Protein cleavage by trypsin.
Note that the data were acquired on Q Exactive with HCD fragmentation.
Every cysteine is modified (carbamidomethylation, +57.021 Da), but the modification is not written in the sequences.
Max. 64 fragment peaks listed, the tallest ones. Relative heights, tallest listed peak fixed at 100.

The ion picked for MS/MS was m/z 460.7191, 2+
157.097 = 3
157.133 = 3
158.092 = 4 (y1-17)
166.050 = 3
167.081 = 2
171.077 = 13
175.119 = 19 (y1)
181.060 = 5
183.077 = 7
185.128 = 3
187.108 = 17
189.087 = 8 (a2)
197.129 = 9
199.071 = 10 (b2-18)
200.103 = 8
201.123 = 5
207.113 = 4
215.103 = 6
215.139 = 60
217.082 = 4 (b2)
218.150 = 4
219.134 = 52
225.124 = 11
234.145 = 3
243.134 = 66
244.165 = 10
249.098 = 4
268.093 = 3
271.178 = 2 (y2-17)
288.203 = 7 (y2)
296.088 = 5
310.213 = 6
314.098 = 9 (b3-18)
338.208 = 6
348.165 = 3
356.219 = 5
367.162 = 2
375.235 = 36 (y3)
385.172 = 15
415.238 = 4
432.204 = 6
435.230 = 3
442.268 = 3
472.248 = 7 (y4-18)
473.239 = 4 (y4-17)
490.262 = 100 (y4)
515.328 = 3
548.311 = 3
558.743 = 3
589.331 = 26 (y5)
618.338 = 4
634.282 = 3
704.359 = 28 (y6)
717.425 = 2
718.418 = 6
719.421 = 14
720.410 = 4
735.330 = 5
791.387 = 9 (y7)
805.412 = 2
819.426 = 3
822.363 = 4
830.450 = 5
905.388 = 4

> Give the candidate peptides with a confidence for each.
- ESDVDSLR - firm, 99%